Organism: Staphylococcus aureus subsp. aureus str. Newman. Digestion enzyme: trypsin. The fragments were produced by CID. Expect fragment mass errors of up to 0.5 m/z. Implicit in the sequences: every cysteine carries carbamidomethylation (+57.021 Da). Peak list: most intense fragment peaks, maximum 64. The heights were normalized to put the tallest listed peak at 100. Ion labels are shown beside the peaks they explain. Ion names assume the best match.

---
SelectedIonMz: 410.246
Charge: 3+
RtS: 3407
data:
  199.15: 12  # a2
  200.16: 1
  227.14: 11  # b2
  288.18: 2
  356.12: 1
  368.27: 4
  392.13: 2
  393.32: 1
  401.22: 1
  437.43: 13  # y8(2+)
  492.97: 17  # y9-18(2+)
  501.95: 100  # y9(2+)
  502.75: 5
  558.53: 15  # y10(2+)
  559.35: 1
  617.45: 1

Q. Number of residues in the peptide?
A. A total of 11 residues.

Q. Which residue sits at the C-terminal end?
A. Arginine (R).

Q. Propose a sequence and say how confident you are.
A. LLEGAKDTLIR
Estimated confidence: 0.99
Other candidates: none

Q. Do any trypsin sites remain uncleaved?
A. It contains 1, located after K6.

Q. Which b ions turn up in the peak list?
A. b2.

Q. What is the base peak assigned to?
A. Ion: y9(2+). m/z: 501.95. Corresponds to the last 9 residues (EGAKDTLIR), charge 2+.

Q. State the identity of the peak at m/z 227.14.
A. m/z 227.14 is due to b2, that is, the first 2 residues (LL), charge 1+.